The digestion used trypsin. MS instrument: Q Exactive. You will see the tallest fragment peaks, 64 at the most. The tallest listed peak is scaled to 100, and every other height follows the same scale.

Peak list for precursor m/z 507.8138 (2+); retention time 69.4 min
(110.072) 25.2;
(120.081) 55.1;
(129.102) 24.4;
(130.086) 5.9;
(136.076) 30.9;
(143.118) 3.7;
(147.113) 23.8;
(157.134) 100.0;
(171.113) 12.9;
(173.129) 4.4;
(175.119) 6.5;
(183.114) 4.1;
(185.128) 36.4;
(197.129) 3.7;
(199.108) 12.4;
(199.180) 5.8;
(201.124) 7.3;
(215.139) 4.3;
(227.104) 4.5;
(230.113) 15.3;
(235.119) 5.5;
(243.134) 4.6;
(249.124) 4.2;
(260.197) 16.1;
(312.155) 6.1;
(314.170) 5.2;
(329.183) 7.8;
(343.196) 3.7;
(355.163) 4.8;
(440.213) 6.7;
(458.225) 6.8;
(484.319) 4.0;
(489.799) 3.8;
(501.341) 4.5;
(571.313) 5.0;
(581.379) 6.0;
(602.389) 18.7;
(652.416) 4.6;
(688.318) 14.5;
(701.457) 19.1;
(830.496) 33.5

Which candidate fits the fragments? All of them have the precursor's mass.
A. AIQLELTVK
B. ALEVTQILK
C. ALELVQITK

Option B.

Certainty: very strong, 99%
Fragment annotation:
157.134	a2
185.128	b2
830.496	y7
129.102	y1-H2O
147.113	y1
701.457	y6
602.389	y5
260.197	y2
230.113	int TQ
329.183	int VTQ
201.124	int VT
458.225	int EVTQ
130.086	y1-NH3
314.170	b3
243.134	int LE
501.341	y4
173.129	int VT-CO
215.139	int LE-CO
183.114	int VT-H2O
484.319	y4-NH3
343.196	int TQI